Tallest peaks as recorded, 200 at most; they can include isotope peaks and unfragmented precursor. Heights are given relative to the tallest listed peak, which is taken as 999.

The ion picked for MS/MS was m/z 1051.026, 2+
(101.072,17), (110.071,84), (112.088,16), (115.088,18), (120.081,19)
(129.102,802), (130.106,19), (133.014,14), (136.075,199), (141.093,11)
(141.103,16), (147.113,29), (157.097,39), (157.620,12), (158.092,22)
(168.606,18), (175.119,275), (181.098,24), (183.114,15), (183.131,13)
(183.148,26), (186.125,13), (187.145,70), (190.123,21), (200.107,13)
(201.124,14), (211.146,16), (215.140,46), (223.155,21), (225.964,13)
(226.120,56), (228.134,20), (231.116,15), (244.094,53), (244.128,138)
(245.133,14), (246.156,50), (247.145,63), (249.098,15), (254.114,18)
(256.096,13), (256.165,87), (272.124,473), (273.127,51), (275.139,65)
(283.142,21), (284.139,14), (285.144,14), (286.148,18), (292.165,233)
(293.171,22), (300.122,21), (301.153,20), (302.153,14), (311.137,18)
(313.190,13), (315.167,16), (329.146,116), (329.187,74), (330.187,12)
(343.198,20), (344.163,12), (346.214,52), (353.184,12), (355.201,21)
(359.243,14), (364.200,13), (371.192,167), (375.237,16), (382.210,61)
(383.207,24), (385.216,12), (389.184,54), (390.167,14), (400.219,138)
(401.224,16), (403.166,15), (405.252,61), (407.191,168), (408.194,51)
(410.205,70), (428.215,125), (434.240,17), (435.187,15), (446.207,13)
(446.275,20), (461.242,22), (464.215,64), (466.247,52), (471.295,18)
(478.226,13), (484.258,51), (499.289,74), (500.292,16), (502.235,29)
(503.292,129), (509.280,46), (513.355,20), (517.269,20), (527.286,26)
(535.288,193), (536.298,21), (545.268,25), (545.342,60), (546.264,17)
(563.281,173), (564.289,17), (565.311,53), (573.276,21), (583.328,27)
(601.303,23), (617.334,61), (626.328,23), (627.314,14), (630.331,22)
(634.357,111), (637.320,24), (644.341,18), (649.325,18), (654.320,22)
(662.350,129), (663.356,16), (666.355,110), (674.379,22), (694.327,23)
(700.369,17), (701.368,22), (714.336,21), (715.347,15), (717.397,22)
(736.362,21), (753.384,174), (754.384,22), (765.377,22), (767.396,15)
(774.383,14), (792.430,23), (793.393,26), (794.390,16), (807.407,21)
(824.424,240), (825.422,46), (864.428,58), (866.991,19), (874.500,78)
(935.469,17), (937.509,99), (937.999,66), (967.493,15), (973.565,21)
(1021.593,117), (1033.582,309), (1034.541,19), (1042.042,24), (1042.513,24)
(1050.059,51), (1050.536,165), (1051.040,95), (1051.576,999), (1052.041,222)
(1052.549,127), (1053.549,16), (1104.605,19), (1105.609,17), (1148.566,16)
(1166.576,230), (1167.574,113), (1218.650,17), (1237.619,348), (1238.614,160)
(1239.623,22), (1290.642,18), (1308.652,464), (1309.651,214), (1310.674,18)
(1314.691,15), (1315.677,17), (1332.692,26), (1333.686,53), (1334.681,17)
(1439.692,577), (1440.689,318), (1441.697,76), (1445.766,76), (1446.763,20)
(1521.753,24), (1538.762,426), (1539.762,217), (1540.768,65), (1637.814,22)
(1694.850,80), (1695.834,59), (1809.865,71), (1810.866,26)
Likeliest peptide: YKDGVVMAADNLASYGSLAR
Conf.: 99%
Could also be: nothing close
PTMs: none
Molecular formula: C91H145N25O30S
Share of listed intensity explained: 61%
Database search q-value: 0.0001
From protein: Proteasome subunit beta (pcb-7, Q7S0B8)
Protein positions: 48-67
Precursor neutral mass: 2100.037 Da
Order not fixed by the main ion series: Y1-K2, D10-N11
Marked peaks: int(GV-CO) 129.102; y14 1439.692; int(DGV) 272.124; y13 1308.652; y15 1538.762; y12 1237.619; y14 iso1 1440.689; y1 175.119; y8 824.424; b2 292.165; y11 1166.576; y15 iso1 1539.762; y13 iso1 1309.651; immonium Y 136.075; a5 535.288; y7 753.384; b5 563.281; b3 407.191; int(DGVV) 371.192; y12 iso1 1238.614; int(KD) 244.128; int(KDGV) 400.219; y5 503.292; b6 662.350; y11 iso1 1167.574; a6 634.357; y6 666.355; y9 937.509; int(GVV) 256.165; y17 1694.850; y14 iso2 1441.697; y18 1809.865; b2-NH3 275.139; y15 iso2 1540.768; b4 464.215; b8 864.428; b3-H2O 389.184; int(DGV) iso1 273.127; b3 iso1 408.194; y2 246.156; y8 iso1 825.422; int(GV) 157.097; b7 793.393; y18 iso1 1810.866; b5-H2O 545.268; prec-NH3++ 1042.513; y16 1637.814; y7 iso1 754.384; y1-NH3 158.092; b2 iso1 293.171; y12 iso2 1239.623; y7-NH3 736.362; y4 446.275; int(NL) 228.134; y10-H2O++ 517.269; int(GV-CO) iso1 130.106; y6-NH3 649.325; b6-H2O 644.341; y13-H2O 1290.642; b5 iso1 564.289; b9 935.469; int(VVMA) 401.224; b7 iso1 794.390; b6 iso1 663.356; y11-H2O 1148.566; immonium R-NH3 112.088; int(SL-H2O) 183.114; int(VM) 231.116; y3 359.243; int(SL) 201.124; int(KD) iso1 245.133; b3-NH3 390.167; int(VMA) 302.153; b4-H2O 446.207

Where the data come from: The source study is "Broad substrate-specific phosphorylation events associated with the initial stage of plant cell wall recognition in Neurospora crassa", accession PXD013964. Source organism: Neurospora crassa. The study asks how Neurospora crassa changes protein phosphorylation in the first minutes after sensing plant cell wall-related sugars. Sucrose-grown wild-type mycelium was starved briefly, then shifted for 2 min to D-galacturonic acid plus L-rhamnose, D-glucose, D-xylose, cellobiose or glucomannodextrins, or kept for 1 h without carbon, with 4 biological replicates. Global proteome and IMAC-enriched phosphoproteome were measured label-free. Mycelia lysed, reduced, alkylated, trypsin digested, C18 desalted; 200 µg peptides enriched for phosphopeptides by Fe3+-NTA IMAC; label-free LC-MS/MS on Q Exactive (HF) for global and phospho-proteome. Experimental condition: strain: FGSC 2489; genotype: wild type; medium: Vogel's salts, pre-grown on 2% sucrose; treatment: glucomannodextrins; dose: 2 mM; time: 2 minute. Digestion protease: trypsin.